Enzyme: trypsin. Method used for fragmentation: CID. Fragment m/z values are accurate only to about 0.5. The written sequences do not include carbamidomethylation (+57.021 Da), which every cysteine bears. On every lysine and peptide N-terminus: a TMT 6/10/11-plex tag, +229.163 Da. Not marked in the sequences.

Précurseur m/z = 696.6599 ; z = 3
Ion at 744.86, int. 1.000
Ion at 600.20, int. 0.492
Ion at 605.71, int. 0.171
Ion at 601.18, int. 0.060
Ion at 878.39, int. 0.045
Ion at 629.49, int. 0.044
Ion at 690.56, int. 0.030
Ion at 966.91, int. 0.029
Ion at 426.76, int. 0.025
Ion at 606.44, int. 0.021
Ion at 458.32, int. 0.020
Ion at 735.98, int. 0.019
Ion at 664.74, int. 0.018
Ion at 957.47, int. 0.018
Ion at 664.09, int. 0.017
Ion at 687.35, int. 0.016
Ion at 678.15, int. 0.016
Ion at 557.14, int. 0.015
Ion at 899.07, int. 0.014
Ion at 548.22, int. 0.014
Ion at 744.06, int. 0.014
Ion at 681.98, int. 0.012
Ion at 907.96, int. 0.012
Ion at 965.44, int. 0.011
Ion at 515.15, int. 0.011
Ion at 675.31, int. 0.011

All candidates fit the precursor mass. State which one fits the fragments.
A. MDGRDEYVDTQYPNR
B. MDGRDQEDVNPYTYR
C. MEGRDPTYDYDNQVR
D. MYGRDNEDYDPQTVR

Selected: D, MYGRDNEDYDPQTVR. Matched fragment ions of the b and y series: 1 for A, 2 for B, 3 for C and 10 for D.

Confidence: very high, 99%
Fragment assignments:
m/z 600.20: y5
m/z 878.39: y7 +YD
m/z 426.76: b5^2
m/z 605.71: b8^2 +NED
m/z 744.86: b10^2 +YD
m/z 601.18: y5 13C